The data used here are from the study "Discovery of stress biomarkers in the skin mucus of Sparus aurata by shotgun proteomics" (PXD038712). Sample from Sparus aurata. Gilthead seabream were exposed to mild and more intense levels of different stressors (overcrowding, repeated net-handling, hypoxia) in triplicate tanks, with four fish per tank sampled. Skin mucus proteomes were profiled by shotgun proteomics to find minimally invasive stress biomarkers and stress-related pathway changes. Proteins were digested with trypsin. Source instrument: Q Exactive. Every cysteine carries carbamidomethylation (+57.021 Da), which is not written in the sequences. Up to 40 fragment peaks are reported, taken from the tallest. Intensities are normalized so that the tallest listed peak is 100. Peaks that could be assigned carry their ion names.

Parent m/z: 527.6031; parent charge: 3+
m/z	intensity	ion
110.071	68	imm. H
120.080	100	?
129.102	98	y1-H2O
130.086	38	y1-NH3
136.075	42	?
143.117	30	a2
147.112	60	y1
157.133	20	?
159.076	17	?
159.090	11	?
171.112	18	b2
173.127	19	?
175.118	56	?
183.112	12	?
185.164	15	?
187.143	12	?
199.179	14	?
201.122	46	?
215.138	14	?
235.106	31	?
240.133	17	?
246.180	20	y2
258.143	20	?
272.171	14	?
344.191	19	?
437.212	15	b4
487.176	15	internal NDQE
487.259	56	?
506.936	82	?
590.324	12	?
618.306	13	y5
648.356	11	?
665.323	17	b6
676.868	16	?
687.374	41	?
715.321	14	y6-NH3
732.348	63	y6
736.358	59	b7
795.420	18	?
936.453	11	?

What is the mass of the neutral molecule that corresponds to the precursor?
In daltons, 1579.787, from (m/z − 1.00728) × 3.

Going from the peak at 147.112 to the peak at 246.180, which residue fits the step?
Spacing 99.068 -> valine (V), residue mass 99.068.

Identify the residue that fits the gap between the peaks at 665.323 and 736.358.
Here the gap is 71.035, a match for alanine (A) with its residue mass of 71.037.

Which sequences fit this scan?
GLHELDAINDQEVK - 99%

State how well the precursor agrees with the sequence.
The calculated m/z is 527.6020, so the error is +2.1 ppm.

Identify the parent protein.
phosphatidylinositol-4,5-bisphosphate 3-kinase (PIK3CB, A0A671VTQ8), residues 130 to 143.